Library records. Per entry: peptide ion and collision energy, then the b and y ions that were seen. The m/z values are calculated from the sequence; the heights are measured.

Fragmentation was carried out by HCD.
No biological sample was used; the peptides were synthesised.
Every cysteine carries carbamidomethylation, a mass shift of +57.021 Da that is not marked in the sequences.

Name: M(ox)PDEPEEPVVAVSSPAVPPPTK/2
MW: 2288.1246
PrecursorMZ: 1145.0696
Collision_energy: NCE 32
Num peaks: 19
245.095 4 b2+
248.160 1 y2+
345.213 8 y3+
360.122 4 b3+
442.266 24 y4+
489.165 20 b4+
539.319 100 y5+
638.387 2 y6+
715.260 3 b6+
806.477 5 y8+
844.303 8 b7+
980.541 6 y10+
1040.424 2 b9+
1079.609 3 y11+
1139.493 2 b10+
1150.647 6 y12+
1249.715 3 y13+
1445.836 10 y15+
1800.974 4 y18+

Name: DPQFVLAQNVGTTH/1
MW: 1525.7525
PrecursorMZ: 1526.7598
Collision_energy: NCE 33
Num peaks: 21
156.077 27 y1+
257.124 21 y2+
341.146 20 b3+
358.172 10 y3+
415.194 45 y4+
488.214 71 b4+
514.262 30 y5+
587.282 100 b5+
628.305 56 y6+
700.366 67 b6+
756.363 30 y7+
771.404 58 b7+
827.401 52 y8+
899.462 24 b8+
940.485 37 y9+
1013.505 19 b9+
1039.553 10 y10+
1112.573 16 b10+
1169.595 5 b11+
1186.621 10 y11+
1411.733 30 y13+

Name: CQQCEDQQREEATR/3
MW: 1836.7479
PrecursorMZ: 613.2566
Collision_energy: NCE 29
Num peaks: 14
175.119 4 y1+
289.096 25 b2+
347.204 4 y3+
381.199 3 y6++
417.155 7 b3+
445.228 4 y7++
476.246 2 y4+
509.257 24 y8++
566.771 20 y9++
605.289 2 y5+
631.292 25 y10++
711.307 71 y11++
775.337 100 y12++
839.366 8 y13++

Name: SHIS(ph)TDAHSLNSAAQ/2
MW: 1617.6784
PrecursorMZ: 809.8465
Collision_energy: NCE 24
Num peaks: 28
147.076 19 y1+
218.114 19 y2+
225.098 23 b2+
289.151 5 y3+
338.182 14 b3+
376.183 7 y4+
490.226 8 y5+
505.181 3 b4+
603.310 4 y6+
622.259 11 b11++
665.775 14 b12++
690.342 8 y7+
701.293 37 b13++
721.255 7 b6+
736.812 100 b14++
792.292 7 b7+
827.401 6 y8+
898.438 7 y9+
929.351 11 b8+
1013.465 5 y10+
1016.383 2 b9+
1114.512 3 y11+
1129.467 8 b10+
1243.510 8 b11+
1281.511 6 y12+
1394.595 6 y13+
1401.579 8 b13+
1472.617 7 b14+

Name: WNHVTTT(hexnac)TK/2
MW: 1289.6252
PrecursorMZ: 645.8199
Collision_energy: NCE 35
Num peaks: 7
147.113 21 y1+
248.160 24 y2+
301.130 11 b2+
438.188 100 b3+
537.257 46 b4+
638.305 21 b5+
739.352 12 b6+

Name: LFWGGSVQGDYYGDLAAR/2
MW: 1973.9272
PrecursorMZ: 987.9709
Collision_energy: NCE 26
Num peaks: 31
175.119 10 y1+
246.156 14 y2+
261.160 22 b2+
317.193 18 y3+
430.277 16 y4+
447.239 14 b3+
504.261 22 b4+
545.304 5 y5+
561.282 10 b5+
602.326 32 y6+
614.783 3 y11++
648.314 10 b6+
736.344 3 y14++
747.382 13 b7+
764.855 7 y15++
765.389 26 y7+
857.895 100 y16++
875.441 16 b8+
928.452 27 y8+
931.429 9 y17++
1043.479 13 y9+
1047.489 4 b10+
1100.501 88 y10+
1210.553 7 b11+
1228.559 69 y11+
1327.628 22 y12+
1373.616 2 b12+
1414.660 11 y13+
1471.681 16 y14+
1528.703 29 y15+
1714.782 3 y16+

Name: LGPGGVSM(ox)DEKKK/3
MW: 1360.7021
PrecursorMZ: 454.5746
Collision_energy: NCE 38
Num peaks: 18
147.113 71 y1+
171.113 40 b2+
266.676 9 y4++
275.208 52 y2+
403.303 30 y3+
441.223 45 y7++
490.758 15 y8++
519.268 32 y9++
532.345 24 y4+
547.779 100 y10++
596.306 38 y11++
624.816 26 y12++
647.372 38 y5+
794.408 16 y6+
881.440 69 y7+
980.508 7 y8+
1037.530 10 y9+
1094.551 34 y10+

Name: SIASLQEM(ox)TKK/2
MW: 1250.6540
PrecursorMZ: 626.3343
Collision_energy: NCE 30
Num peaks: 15
147.113 16 y1+
201.123 83 b2+
272.160 29 b3+
275.208 4 y2+
359.193 9 b4+
447.242 10 y7++
490.758 37 y8++
523.291 10 y4+
526.276 100 y9++
582.818 3 y10++
652.333 22 y5+
780.392 30 y6+
893.476 27 y7+
980.508 52 y8+
1051.545 97 y9+

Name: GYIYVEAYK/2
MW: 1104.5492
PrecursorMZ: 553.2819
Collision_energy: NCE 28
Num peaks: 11
147.113 3 y1+
221.092 33 b2+
310.176 6 y2+
334.176 14 b3+
381.213 7 y3+
443.239 11 y7++
497.239 2 b4+
510.256 11 y4+
609.324 33 y5+
772.388 100 y6+
885.472 51 y7+

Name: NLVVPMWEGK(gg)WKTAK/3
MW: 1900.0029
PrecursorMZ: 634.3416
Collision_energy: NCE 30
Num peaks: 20
147.113 3 y1+
218.150 2 y2+
228.134 19 b2+
319.198 4 y3+
327.203 16 b3+
426.271 1 b4+
447.293 2 y4+
624.330 8 y9++
633.372 3 y5+
634.826 8 b10++
689.850 5 y10++
738.377 100 y11++
787.911 32 y12++
837.445 16 y13++
842.437 2 b13++
932.531 7 y7+
1061.574 4 y8+
1247.653 5 y9+
1378.694 2 y10+
1475.746 4 y11+

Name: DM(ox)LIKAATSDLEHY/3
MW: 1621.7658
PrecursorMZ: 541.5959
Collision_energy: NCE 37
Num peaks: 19
182.081 14 y1+
263.070 73 b2+
319.140 100 y2+
344.689 3 b6++
376.154 37 b3+
448.183 18 y3+
489.238 11 b4+
561.267 21 y4+
567.775 15 y10++
676.294 21 y5+
680.859 2 y12++
688.370 10 b6+
759.407 5 b7+
763.326 30 y6+
864.373 14 y7+
935.411 10 y8+
1006.448 18 y9+
1062.514 2 b10+
1134.543 5 y10+